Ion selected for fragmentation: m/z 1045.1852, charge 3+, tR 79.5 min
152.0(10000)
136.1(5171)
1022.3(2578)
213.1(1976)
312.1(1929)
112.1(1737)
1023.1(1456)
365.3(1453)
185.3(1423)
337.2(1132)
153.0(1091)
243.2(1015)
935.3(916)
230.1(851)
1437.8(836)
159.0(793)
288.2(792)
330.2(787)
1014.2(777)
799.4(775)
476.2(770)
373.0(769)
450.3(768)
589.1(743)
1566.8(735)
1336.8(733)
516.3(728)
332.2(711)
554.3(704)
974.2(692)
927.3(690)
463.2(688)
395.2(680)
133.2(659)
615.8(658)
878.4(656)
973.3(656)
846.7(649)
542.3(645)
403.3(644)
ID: LVIEC[Carbamidomethyl]TGMADPGPIIQTFFSHEILC[Carbamidomethyl]QR as its M+1 isotope (confidence 85%)
Mods: carbamidomethylation on C5 and carbamidomethylation on C25
Calculated monoisotopic mass: 3131.5242 Da
Share of listed intensity explained: 35%
Bond coverage: 6 of 26
Peak assignments:
| m/z | ion |
|---|---|
| 152.0 | y2++ |
| 185.3 | a2 |
| 213.1 | b2 |
| 463.2 | y3 |
| 1022.3 | y17++ |
| 1336.8 | y10 |
| 1437.8 | y11 |

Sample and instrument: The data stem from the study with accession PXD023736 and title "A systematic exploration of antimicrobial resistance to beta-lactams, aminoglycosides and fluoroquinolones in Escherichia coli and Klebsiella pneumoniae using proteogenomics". Taxonomy: Escherichia coli. Recorded for this sample: material: cell pellet; medium: Mueller-Hinton II broth; time: overnight culture. Digested with trypsin. Precursors were fragmented using HCD; instrument: Orbitrap Fusion Lumos. Fragments were measured at unit resolution, so match them within 0.5 m/z.